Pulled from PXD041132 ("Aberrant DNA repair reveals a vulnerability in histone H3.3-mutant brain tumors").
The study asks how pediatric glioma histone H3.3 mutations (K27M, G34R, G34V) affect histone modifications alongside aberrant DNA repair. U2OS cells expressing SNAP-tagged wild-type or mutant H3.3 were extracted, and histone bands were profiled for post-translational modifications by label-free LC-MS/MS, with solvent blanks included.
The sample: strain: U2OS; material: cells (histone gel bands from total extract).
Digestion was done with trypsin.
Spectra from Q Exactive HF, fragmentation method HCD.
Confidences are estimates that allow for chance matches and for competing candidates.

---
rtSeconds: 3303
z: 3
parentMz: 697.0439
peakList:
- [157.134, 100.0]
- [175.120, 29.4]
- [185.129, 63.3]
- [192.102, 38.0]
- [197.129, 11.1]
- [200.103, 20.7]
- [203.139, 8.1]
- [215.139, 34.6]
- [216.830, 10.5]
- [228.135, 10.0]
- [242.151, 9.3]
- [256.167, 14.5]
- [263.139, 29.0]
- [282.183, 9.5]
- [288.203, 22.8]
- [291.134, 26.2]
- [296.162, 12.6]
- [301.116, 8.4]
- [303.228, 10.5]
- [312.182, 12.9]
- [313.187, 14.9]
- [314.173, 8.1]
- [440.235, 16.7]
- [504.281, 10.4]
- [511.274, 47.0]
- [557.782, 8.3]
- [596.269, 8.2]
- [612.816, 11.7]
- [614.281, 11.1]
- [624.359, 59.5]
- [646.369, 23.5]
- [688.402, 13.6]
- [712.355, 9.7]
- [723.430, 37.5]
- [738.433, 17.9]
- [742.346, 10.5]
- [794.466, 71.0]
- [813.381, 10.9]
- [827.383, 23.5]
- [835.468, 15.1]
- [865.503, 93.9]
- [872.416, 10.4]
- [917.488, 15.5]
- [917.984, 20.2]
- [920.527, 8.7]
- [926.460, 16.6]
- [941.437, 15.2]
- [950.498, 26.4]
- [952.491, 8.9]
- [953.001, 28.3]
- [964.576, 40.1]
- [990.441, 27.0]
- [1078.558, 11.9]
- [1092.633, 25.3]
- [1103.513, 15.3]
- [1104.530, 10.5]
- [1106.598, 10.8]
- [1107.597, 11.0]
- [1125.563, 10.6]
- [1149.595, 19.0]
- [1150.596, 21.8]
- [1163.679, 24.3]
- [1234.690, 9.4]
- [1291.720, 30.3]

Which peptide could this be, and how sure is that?
1. AIAGGDEK[+56.0262]GAAQVAAVLAQHR	0.90

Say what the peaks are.
* 157.134 = a2
* 175.120 = y1
* 185.129 = b2
* 200.103 = int. AQ
* 228.135 = int. QV
* 242.151 = int. K[+56.0262]G
* 256.167 = b3
* 296.162 = int. EK[+56.0262]-H2O
* 301.116 = int. AGGD
* 312.182 = y2
* 313.187 = b4
* 314.173 = int. EK[+56.0262]
* 440.235 = y3
* 511.274 = y4
* 596.269 = b7-H2O
* 612.816 = b13 2+
* 614.281 = b7
* 624.359 = y5
* 646.369 = y13 2+
* 723.430 = y6
* 738.433 = y14 2+
* 794.466 = y7
* 865.503 = y8
* 917.488 = y18 2+
* 917.984 = y18 2+ isotope
* 926.460 = b10
* 953.001 = y19 2+
* 964.576 = y9
* 1092.633 = y10
* 1125.563 = b12
* 1163.679 = y11
* 1234.690 = y12
* 1291.720 = y13

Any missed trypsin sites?
No missed sites.

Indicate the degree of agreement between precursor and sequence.
m/z (calc) = 697.0431; error = +1.1 ppm.

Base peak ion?
The signal at m/z 157.134 corresponds to a2, namely the first 2 residues (AI), charge 1+, minus CO.

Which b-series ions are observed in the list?
b2, b3, b4, b7, b10, b12 and b13.